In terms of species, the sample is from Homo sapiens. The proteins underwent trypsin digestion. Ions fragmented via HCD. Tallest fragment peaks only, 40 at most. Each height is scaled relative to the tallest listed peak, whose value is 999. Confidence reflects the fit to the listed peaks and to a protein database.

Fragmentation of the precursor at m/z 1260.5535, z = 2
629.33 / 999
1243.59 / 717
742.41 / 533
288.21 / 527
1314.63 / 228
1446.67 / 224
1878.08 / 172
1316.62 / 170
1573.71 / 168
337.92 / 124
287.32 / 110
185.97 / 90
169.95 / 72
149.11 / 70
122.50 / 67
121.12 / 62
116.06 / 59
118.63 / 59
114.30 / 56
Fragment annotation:
629.33: y5
1243.59: y11
742.41: y6
288.21: y2
1314.63: y12
1573.71: y14
Peptide: SEMDENQIQMAGDDVDLPEDLR 0.90
Modified residues: none
Molecular formula: C101H162N28O43S2
Calculated monoisotopic mass: 2519.0792 Da
Error: +5.3 ppm
Cleavages seen: 6 of 21
Protein: Complexin-4 (CPLX4, Q7Z7G2)
Position in protein: 86-107
Taxon: Homo sapiens
Order not fixed by the main ion series: S1-I8, Q9-M10, G12-D16, P18-D20, L21-R22